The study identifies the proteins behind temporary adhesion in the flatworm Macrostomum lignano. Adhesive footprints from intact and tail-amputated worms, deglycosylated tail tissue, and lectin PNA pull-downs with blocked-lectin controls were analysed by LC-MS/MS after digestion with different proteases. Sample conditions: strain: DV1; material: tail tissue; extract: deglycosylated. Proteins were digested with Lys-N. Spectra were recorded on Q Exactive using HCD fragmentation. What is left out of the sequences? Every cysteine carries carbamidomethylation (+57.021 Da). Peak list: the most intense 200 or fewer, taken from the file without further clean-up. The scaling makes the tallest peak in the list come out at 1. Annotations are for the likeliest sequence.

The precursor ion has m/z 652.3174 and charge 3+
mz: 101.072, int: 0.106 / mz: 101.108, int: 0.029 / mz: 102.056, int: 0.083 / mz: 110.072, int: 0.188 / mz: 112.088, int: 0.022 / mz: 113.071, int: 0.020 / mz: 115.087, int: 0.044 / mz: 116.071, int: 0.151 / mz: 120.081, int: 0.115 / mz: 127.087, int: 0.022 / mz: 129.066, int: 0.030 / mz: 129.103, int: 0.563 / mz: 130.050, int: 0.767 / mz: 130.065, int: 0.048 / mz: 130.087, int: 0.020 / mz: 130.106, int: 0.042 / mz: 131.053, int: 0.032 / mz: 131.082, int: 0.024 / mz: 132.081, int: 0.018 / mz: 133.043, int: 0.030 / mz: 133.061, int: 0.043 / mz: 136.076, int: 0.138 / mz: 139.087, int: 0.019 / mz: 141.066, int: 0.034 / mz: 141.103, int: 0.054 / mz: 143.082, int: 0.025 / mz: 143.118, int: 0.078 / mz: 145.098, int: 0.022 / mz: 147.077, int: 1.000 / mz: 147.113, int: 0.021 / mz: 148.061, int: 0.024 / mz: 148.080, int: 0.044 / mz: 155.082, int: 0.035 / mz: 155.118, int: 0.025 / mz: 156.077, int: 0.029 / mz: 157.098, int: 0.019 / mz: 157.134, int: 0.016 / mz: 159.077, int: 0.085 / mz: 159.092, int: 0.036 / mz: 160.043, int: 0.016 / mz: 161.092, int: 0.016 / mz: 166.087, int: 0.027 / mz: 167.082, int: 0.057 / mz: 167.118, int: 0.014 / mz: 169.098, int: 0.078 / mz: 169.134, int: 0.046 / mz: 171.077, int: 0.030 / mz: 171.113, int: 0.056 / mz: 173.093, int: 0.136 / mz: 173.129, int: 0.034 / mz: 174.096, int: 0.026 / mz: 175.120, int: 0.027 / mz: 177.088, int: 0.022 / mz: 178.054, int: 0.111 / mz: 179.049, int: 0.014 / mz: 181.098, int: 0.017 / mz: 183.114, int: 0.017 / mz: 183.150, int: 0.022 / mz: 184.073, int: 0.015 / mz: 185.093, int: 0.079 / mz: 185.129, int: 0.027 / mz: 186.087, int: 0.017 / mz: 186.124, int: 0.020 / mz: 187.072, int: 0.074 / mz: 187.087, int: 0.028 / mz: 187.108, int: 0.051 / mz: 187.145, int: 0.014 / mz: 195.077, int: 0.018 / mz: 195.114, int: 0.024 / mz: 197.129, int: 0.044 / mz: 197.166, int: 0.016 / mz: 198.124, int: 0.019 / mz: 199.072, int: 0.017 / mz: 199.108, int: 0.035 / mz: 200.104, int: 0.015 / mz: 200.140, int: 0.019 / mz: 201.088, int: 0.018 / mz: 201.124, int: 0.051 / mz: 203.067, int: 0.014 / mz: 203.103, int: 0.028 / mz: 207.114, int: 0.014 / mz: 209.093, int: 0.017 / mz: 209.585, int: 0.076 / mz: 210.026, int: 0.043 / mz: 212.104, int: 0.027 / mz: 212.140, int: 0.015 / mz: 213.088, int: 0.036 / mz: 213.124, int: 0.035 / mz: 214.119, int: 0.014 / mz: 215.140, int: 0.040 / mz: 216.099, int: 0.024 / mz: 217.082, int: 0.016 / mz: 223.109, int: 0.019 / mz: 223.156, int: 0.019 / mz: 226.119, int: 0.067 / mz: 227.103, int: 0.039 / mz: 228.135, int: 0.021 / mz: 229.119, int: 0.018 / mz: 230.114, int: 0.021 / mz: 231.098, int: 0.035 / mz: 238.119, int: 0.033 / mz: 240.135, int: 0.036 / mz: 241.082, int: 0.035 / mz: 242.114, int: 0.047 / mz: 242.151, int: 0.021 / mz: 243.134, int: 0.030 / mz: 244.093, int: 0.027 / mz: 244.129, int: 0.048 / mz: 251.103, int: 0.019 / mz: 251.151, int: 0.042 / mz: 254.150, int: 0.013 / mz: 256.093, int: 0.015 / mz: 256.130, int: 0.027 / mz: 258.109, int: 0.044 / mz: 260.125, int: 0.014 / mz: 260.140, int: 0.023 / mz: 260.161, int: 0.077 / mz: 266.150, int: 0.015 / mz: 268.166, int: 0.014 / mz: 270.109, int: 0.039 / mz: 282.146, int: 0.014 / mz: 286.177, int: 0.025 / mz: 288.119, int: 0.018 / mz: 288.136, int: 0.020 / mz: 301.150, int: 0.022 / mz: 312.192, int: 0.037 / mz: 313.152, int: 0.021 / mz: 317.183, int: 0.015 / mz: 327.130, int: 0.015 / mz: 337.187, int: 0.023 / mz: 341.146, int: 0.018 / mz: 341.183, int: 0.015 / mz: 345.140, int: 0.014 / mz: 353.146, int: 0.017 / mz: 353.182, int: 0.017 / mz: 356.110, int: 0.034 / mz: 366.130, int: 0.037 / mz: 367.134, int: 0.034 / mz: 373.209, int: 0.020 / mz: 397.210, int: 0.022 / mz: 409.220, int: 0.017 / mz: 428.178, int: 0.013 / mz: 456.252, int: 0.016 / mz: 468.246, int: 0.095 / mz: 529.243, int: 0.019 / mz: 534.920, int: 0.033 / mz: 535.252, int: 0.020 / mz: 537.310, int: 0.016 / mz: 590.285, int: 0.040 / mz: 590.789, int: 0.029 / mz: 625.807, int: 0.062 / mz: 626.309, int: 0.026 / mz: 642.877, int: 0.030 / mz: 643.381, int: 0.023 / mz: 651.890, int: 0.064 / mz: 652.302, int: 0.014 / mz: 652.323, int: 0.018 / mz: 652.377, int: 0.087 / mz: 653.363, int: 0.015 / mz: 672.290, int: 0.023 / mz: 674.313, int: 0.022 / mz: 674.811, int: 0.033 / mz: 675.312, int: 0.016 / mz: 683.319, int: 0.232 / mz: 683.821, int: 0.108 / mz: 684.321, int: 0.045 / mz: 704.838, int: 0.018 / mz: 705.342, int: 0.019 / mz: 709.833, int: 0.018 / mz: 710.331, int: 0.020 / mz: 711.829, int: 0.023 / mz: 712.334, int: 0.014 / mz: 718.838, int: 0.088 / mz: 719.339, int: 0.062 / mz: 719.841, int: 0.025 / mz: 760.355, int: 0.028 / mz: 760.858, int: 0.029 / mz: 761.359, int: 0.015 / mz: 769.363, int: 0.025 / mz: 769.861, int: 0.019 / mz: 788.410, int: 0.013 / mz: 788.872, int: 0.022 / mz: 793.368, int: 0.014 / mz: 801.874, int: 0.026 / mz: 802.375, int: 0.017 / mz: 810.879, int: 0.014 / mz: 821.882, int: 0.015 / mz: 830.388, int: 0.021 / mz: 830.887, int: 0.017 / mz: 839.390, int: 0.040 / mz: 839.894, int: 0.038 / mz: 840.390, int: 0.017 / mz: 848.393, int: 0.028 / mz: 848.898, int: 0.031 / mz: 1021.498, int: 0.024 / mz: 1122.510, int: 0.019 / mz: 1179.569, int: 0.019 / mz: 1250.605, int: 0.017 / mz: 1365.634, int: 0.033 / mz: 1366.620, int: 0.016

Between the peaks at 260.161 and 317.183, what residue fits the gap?
Delta = 57.022; match: glycine (G) (residue mass 57.021).

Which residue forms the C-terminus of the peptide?
Glutamine [Q].

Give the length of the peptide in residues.
Number of residues: 18.

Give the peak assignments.
147.077 [y1]; 260.161 [y2]; 317.183 [y3]; 705.342 [y7]; 244.129 [b2]; 1021.498 [b8]; 1179.569 [b10]; 590.285 [b10 2+]; 1250.605 [b11]; 625.807 [b11 2+]; 1365.634 [b12]; 683.319 [b12 2+]; 718.838 [b13 2+]; 769.363 [b14 2+]; 848.393 [b16 2+]; 129.066 [y1-H2O]; 130.050 [y1-NH3]; 242.151 [y2-H2O]; 243.134 [y2-NH3]; 830.388 [y9-NH3]; 226.119 [b2-H2O]; 227.103 [b2-NH3]; 674.313 [b12-H2O 2+]; 674.811 [b12-NH3 2+]; 709.833 [b13-H2O 2+]; 710.331 [b13-NH3 2+]; 760.355 [b14-H2O 2+]; 810.879 [b15-H2O 2+]; 839.390 [b16-H2O 2+]; 101.108 [a1]; 652.323 [precursor 3+]; 115.087 [AA-CO internal]; 131.082 [SA-CO internal]; 141.066 [SA-H2O internal]; 143.082 [AA internal]; 143.118 [GI-CO internal]; 145.098 [AT-CO internal]; 155.082 [AT-H2O internal]; 159.077 [SA internal]; 171.113 [GI internal]; 173.093 [AT internal]; 185.093 [TT-H2O internal]; 187.072 [AD internal]; 203.067 [DS internal]; 203.103 [TT internal]; 212.104 [SAA-H2O internal]; 213.088 [TE-H2O internal]; 230.114 [SAA internal]; 231.098 [TE internal]; 242.114 [TTG-H2O internal]; 258.109 [AAD internal]; 260.125 [TTG internal]; 270.109 [DAT-H2O internal]; 288.119 [DAT internal]; 345.140 [DSAA internal]; 373.209 [TTGI internal]; 101.072 [imm Q]; 102.056 [imm E]; 112.088 [imm R-NH3]; 136.076 [imm Y]; 148.080 [y1 isotope]; 174.096 [AT internal isotope]; 590.789 [b10 2+ isotope]; 626.309 [b11 2+ isotope]; 675.312 [b12-NH3 2+ isotope]; 683.821 [b12 2+ isotope]; 684.321 [b12 2+ 2nd isotope]; 719.339 [b13 2+ isotope]; 719.841 [b13 2+ 2nd isotope]; 760.858 [b14-H2O 2+ isotope]; 761.359 [b14-H2O 2+ 2nd isotope]; 769.861 [b14 2+ isotope]; 839.894 [b16-H2O 2+ isotope]; 840.390 [b16-H2O 2+ 2nd isotope]; 848.898 [b16 2+ isotope]

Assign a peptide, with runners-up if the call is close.
KDYLRTEDSAADATTGIQ (confidence 99%)

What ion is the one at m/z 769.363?
Peak at m/z 769.363, assigned b14 2+: the first 14 residues (KDYLRTEDSAADAT), charge 2+.

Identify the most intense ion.
m/z 147.077 is labelled y1, which refers to the last residue (Q), charge 1+.

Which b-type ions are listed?
b2, b8, b10, b11, b12, b13, b14 and b16.